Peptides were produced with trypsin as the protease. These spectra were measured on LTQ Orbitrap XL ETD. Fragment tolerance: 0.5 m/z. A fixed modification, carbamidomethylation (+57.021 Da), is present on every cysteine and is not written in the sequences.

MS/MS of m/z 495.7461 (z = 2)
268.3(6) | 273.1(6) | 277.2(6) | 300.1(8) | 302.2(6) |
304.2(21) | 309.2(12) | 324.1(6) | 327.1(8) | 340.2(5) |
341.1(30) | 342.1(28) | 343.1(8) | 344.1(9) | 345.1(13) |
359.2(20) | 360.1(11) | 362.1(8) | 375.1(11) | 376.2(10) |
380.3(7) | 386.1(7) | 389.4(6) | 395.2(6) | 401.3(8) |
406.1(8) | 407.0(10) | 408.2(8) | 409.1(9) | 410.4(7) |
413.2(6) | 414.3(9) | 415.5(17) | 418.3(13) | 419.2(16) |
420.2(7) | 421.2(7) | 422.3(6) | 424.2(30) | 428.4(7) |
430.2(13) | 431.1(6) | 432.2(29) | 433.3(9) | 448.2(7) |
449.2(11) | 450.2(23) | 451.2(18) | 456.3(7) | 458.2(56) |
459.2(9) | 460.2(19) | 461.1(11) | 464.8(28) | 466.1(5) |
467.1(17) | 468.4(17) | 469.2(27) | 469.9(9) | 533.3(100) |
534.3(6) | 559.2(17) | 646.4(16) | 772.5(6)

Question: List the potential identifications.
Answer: [Acetyl]-TSNITQER
ID confidence: confident, 99%

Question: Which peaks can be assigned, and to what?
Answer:
y2+ 304.2
b3-H2O+ 327.1
b3+ 345.1
y7++ 424.2
y3+ 432.2
y3+ 13C 433.3
b4+ 458.2
b4+ 13C 459.2
y4+ 533.3
y4+ 13C 534.3
b5+ 559.2
y5+ 646.4

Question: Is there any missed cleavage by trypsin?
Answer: The peptide contains none.

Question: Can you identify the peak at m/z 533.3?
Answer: m/z 533.3 = y4+; the last 4 residues (TQER), charge 1+.